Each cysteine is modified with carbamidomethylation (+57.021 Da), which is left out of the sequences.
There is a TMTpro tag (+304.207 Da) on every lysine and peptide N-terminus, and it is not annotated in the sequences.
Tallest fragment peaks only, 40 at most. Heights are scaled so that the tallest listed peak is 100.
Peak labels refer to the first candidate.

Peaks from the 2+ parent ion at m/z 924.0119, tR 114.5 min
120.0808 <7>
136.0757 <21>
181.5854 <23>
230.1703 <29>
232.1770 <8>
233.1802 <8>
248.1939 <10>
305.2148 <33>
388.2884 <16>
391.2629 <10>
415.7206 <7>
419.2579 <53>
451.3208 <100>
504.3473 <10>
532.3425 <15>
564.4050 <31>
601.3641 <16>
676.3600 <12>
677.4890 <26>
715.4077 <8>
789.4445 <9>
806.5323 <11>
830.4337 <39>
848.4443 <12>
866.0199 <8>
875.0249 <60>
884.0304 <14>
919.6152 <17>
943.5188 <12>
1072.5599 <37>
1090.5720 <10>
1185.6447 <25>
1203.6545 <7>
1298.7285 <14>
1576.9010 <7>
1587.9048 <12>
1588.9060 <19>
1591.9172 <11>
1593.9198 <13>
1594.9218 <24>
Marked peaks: 451.32 (y1 +K); 564.41 (y2 +I); 677.49 (y3 +L); 806.53 (y4 +E); 919.62 (y5 +L); 419.26 (b1 +N); 532.34 (b2 +I); 601.36 (b3-H3PO4); 715.41 (b4-H3PO4); 830.43 (b5-H3PO4); 943.52 (b6-H3PO4); 1072.56 (b7-H3PO4); 1185.64 (b8-H3PO4); 1298.73 (b9-H3PO4); 391.26 (a1); 504.35 (a2); 875.02 (prec-H3PO4++); 305.21 (intact tag)
Top hit: NIS[Phospho]NDLELIK
Certainty: very strong, 99%
Mods: phosphorylation on S3
Molecular formula: C66[13C]14H138N15[15N]4O27P
Mass error: -0.3 ppm
Matched intensity: 65%
Bonds covered: 7 of 9
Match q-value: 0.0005
Protein: Uncharacterized protein (PF3D7_1425800, Q8ILK5)
Taxon: Plasmodium falciparum
Observed mass: 1846.009 Da

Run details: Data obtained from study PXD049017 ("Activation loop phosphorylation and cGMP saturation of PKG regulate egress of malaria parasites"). Sample organism: Plasmodium falciparum 3D7. Sample details: strain: 3D7; material: schizonts; treatment: compound 2 for 2 h then washout for 15 min; extract: phosphopeptides (SMOAC TiO2 and Fe-NTA), high pH reversed-phase fraction; tmt mix: PKG-GFP control, pkg T695A and pkg T695E lines (rapamycin treated), 3 biological x 2 technical replicates; fraction: 4. Protein cleavage by trypsin. Mass spectrometer: Orbitrap Eclipse. Fragmentation method: HCD.